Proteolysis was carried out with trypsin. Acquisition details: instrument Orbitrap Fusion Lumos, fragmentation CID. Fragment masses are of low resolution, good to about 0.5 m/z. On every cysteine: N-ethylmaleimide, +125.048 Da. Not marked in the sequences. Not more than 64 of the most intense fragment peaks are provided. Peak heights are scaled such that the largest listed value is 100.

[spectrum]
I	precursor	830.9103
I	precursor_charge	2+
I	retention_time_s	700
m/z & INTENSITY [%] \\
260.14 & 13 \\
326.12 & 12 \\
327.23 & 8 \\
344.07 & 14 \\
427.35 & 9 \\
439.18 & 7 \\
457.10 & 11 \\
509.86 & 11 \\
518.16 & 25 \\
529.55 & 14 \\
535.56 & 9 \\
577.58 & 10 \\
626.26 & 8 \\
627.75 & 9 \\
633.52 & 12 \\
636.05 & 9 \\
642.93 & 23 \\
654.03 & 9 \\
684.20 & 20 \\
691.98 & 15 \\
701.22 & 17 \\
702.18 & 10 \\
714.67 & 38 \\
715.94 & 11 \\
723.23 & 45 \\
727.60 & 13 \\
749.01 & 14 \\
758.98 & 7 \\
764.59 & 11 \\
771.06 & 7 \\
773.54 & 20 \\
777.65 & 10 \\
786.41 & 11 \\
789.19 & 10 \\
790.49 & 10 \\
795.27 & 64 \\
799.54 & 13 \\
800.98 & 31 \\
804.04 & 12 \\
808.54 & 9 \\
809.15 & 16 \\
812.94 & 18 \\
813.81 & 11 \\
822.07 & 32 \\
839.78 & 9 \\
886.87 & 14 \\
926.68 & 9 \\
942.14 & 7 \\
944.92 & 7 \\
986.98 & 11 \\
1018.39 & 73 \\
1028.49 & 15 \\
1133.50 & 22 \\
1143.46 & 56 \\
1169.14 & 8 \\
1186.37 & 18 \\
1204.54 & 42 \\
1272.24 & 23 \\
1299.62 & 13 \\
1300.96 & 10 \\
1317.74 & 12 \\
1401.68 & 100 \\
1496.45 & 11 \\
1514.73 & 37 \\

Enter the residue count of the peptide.
Number of residues: 14.

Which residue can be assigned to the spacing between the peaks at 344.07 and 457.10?
They sit 113.03 apart, and that matches leucine or isoleucine (L/I) (residue mass 113.08).

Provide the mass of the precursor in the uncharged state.
It is 1659.806 Da, since (m/z − 1.00728) × 2 gives that value.

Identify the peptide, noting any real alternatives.
#1 NTQLADTQRDEEIK (high)

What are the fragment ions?
260.14 y2
518.16 y4
789.19 y6
1018.39 y8
509.86 y8^2
1133.50 y9
1204.54 y10
723.23 y12^2
344.07 b3
457.10 b4
1028.49 b9
1143.46 b10
1401.68 b12
701.22 b12^2
1514.73 b13
1299.62 y11-H2O
326.12 b3-H2O
439.18 b4-H2O
626.26 b6-NH3
822.07 prec-H2O^2

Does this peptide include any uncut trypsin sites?
1, namely after R9.

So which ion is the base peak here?
The signal at m/z 1401.68 corresponds to b12, namely the first 12 residues (NTQLADTQRDEE), charge 1+.

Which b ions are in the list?
b3, b4, b9, b10, b12 and b13.